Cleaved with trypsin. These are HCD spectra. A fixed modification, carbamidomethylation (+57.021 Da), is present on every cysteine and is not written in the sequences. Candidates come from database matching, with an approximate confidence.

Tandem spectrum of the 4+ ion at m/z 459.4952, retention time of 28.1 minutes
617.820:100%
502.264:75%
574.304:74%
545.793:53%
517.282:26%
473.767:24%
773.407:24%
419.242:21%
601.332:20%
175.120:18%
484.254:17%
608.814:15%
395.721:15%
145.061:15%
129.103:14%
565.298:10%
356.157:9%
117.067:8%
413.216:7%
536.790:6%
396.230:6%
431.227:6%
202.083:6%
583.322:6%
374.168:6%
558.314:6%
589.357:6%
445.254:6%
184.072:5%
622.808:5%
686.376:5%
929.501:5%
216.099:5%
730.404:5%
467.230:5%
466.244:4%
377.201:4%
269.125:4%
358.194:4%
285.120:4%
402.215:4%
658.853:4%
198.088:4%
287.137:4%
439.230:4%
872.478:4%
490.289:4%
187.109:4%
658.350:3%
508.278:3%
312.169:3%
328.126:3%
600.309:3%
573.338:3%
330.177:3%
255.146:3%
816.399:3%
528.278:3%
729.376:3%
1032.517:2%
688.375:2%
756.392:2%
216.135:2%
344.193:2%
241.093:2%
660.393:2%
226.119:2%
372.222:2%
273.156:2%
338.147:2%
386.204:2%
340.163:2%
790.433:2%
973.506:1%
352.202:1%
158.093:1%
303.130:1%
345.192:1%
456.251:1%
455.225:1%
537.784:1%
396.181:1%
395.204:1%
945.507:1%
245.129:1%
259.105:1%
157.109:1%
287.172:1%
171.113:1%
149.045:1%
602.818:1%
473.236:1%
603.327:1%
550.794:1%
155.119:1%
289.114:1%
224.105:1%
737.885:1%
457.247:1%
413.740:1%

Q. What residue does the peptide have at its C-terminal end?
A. R = arginine.

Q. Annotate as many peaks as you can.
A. 175.120 [y1 +R], 419.242 [y3 +PF], 352.202 [y5 2+ +QR], 790.433 [y6 +S], 395.721 [y6 2+], 445.254 [y7 2+ +V], 473.767 [y8 2+ +G], 517.282 [y9 2+ +S], 345.192 [y9 3+], 545.793 [y10 2+ +G], 574.304 [y11 2+ +G], 617.820 [y12 2+ +S], 216.135 [b2 +KS], 273.156 [b3 +G], 344.193 [b4 +A], 431.227 [b5 +S], 502.264 [b6 +A], 601.332 [b7 +V], 157.109 [y1-H2O], 158.093 [y1-NH3], 402.215 [y3-NH3], 558.314 [y4-NH3], 686.376 [y5-NH3], 773.407 [y6-NH3], 872.478 [y7-NH3], 929.501 [y8-NH3], 508.278 [y9-H2O 2+], 536.790 [y10-H2O 2+], 565.298 [y11-H2O 2+], 608.814 [y12-H2O 2+], 658.350 [y13-H2O 2+], 255.146 [b3-H2O], 413.216 [b5-H2O], 484.254 [b6-H2O], 583.322 [b7-H2O], 573.338 [a7], 117.067 [int. SG-CO], 145.061 [int. SG], 171.113 [int. AV], 184.072 [int. SGG-H2O], 187.109 [int. VS], 198.088 [int. SQ-H2O], 202.083 [int. SGG], 216.099 [int. SQ], 245.129 [int. PF], 259.105 [int. GGSG], 287.137 [int. GASA], 289.114 [int. SGGS], 303.130 [int. SGAS], 658.853 [y13-H2O 2+ M+1]

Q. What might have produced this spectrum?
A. KSGASAVSGGSGVSQRPFR (prob. 99%)

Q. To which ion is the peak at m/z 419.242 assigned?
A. m/z 419.242: y3, the last 3 residues (PFR), charge 1+.

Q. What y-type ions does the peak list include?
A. y1, y3, y5, y6, y7, y8, y9, y10, y11 and y12.

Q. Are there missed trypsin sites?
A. Missed sites: 1, after K1.